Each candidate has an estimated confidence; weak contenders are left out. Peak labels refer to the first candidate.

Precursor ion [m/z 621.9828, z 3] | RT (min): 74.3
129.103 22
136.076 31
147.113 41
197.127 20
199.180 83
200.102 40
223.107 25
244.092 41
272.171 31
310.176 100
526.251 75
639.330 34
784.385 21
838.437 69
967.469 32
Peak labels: 147.11 = y1 +K, 310.18 = y2 +Y, 526.25 = y4 +TD, 639.33 = y5 +I, 838.44 = y7 +AQ, 967.47 = y8 +E, 784.39 = b7, 129.10 = y1-H2O, 199.18 = a2, 200.10 = internal-QA, 244.09 = internal-DQ, 136.08 = immonium Y
First choice: IIDQANELEAQITDYK
Confidence: 90%
PTMs: none; Share of listed intensity explained: 89%; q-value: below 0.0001; From protein: DNA gyrase subunit A (gyrA, A0ACD4B600); Residues the ladder does not order: I1-E7, A10-Q11, T13-D14

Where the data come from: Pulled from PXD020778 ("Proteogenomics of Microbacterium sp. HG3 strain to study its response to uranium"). Biological source: Microbacterium sp. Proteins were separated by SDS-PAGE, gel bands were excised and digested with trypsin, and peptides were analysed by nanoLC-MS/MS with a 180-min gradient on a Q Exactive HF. Conditions of this sample: strain: HG3. Digestion of the proteins employed trypsin. What were the spectra measured on? Q Exactive HF.